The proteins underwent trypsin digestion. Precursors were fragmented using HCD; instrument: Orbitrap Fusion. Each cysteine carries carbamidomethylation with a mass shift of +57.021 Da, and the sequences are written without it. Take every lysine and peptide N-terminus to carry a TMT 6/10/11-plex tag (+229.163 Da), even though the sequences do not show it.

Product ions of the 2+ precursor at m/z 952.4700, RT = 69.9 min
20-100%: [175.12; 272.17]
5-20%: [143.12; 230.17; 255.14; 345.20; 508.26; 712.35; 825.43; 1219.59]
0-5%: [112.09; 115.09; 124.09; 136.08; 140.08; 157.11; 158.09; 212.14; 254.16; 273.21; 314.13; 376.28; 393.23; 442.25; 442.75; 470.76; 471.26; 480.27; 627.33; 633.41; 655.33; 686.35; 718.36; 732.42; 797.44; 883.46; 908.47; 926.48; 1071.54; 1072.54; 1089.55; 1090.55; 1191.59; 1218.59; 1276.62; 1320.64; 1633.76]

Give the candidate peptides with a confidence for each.
DYFGLTYETPTDPR, 0.99

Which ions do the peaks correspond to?
- 175.12: y_1+
- 272.17: y_2+
- 686.35: y_6+
- 345.20: b_1+
- 508.26: b_2+
- 655.33: b_3+
- 712.35: b_4+
- 825.43: b_5+
- 926.48: b_6+
- 1089.55: b_7+
- 1218.59: b_8+
- 157.11: y_1-H2O+
- 158.09: y_1-NH3+
- 254.16: y_2-H2O+
- 255.14: y_2-NH3+
- 908.47: b_6-H2O+
- 1071.54: b_7-H2O+
- 480.27: a_2+
- 627.33: a_3+
- 797.44: a_5+
- 314.13: int(PTD)
- 112.09: R-NH3 immonium
- 136.08: Y immonium
- 230.17: cleaved tag
- 1072.54: b_7-H2O+ iso1
- 1090.55: b_7+ iso1

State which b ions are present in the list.
b1, b2, b3, b4, b5, b6, b7 and b8.

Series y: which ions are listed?
y1, y2 and y6.

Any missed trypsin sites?
None present.

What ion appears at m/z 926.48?
The ion b_6+ accounts for m/z 926.48: the first 6 residues (DYFGLT), charge 1+.